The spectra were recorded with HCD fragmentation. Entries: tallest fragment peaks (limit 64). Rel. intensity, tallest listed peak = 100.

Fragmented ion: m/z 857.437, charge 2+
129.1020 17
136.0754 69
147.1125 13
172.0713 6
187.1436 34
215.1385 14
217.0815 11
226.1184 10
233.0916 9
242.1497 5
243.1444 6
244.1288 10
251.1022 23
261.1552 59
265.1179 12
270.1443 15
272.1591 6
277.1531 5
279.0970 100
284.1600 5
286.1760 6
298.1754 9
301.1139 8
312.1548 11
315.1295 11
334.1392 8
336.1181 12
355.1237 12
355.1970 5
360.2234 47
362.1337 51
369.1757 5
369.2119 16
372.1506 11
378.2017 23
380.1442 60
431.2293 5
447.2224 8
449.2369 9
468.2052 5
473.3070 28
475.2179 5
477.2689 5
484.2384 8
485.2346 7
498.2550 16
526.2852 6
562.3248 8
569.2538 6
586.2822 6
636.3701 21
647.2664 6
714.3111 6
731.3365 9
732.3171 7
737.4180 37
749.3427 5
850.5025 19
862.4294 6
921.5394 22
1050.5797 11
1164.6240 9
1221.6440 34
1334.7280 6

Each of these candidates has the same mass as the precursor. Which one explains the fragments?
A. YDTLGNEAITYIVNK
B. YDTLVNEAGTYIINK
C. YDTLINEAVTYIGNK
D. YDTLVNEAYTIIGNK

A
The b and y ions that match come to 14 for A, 6 for B, 6 for C and 6 for D.

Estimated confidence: 99%
Matched peaks: y1-H2O at 129.1020; immonium Y at 136.0754; y1 at 147.1125; GN internal at 172.0713; TL-CO internal at 187.1436; TL internal at 215.1385; DT internal at 217.0815; y2-H2O at 243.1444; y2-NH3 at 244.1288; a2 at 251.1022; y2 at 261.1552; TY internal at 265.1179; TLG internal at 272.1591; YI internal at 277.1531; b2 at 279.0970; AIT internal at 286.1760; GNE internal at 301.1139; NEA internal at 315.1295; y3 at 360.2234; b3-H2O at 362.1337; GNEA internal at 372.1506; ITY internal at 378.2017; b3 at 380.1442; AITY internal at 449.2369; y4 at 473.3070; b4-H2O at 475.2179; TYIV internal at 477.2689; y5 at 636.3701; b6-NH3 at 647.2664; y6 at 737.4180; y7 at 850.5025; y8 at 921.5394; y9 at 1050.5797; y10 at 1164.6240; y11 at 1221.6440; y12 at 1334.7280